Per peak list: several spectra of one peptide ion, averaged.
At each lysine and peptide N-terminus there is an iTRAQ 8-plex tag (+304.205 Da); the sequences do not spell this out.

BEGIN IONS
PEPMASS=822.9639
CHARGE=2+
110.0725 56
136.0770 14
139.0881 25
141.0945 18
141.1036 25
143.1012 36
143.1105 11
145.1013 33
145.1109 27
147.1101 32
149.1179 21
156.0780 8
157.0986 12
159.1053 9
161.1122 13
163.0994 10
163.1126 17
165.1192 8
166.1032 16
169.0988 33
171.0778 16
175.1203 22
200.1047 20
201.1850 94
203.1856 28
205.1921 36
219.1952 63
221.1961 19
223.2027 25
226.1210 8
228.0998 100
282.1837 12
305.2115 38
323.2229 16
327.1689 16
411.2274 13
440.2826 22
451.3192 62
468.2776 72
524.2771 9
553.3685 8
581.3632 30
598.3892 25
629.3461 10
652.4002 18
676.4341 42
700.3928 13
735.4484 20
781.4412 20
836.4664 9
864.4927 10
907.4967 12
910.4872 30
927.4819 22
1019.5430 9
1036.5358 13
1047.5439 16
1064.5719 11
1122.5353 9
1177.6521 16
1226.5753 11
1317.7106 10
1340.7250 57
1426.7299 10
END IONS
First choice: YLAEEHFK (prob. 99%)
Molecular formula: C63[13C]14H117N17[15N]2O20 | Calculated mass: 1643.9133 Da | Bond coverage: 7 of 7 | From protein: Asparagine--tRNA ligase (asnS, P0A8M0) | Location: 344-351 | Species: Escherichia coli | Residues whose order the peaks leave open: none
Annotated peaks:
b1: 468.28
y1: 451.32
immonium H: 110.07
tag ion: 305.21
b5: 910.49
b2: 581.36
y2: 598.39
a1: 440.28
y3: 735.45
b4: 781.44
b3: 652.40
b6: 1047.54
y7: 1177.65
immonium Y: 136.08
y6: 1064.57
y4: 864.49
b6²⁺: 524.28
a6: 1019.54
a2: 553.37

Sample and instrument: Source species: Escherichia coli. Ion dissociation was performed by HCD.